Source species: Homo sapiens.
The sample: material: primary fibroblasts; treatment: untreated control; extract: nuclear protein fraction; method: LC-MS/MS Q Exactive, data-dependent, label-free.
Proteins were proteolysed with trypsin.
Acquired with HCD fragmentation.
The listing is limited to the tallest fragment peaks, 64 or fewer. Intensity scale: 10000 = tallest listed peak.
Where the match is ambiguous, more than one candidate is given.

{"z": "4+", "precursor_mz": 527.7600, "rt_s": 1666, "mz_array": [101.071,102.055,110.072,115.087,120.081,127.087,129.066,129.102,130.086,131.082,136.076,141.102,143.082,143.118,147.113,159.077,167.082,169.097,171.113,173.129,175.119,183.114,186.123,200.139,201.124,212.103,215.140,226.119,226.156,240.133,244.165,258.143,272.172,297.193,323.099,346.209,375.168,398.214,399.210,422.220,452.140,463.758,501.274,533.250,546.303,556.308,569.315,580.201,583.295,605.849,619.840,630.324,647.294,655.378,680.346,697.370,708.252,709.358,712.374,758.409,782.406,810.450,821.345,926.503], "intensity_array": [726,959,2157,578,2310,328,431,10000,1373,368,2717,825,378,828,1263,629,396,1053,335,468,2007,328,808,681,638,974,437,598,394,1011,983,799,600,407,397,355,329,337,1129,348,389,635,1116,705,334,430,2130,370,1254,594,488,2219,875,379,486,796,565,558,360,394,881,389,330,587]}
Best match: RM[+15.9949]TQNPNYYNLQGISHR
Probability: 0.90
Monoisotopic mass: 2107.0018 Da; Error: +4.3 ppm; Bond coverage: 7 of 16; Protein's organism: Homo sapiens; Stretches of unproven order: R1-Q4, P6-N10, G13-I14, S15-H16
Peak labels:
136.076,imm Y
110.072,imm H
569.315,y(5)
175.119,y(1)
583.295,b(5)-CH4SO
399.210,y(3)
240.133,int GIS-H2O
647.294,b(5)
258.143,int GIS
697.370,y(6)
101.071,imm Q
533.250,b(4)
680.346,y(6)-NH3
810.450,y(7)
375.168,int PNY